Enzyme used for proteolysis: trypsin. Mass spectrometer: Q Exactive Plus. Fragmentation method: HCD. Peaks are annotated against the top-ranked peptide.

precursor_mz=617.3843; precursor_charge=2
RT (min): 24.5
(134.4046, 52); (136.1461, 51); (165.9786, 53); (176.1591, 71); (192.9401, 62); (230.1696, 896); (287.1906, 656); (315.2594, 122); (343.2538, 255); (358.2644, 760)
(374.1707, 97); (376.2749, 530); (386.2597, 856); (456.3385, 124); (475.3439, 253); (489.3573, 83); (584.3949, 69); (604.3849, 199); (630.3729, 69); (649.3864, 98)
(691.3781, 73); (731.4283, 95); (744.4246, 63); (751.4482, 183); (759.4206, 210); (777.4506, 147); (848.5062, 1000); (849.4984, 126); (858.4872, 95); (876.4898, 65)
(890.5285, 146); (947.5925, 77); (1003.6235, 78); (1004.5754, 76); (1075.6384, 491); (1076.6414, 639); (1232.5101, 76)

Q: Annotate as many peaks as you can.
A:
y1 376.2749
y2 475.3439
y3 604.3849
y4 751.4482
y5 848.5062
b1 287.1906
b2 386.2597
b4 630.3729
b5 759.4206
b6 858.4872
a2 358.2644
a5 731.4283
PFE internal 374.1707
tag ion 230.1696

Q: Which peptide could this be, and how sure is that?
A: (tmt)-GVPFEVK(tmt) 99%

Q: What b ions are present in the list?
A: b1, b2, b4, b5 and b6.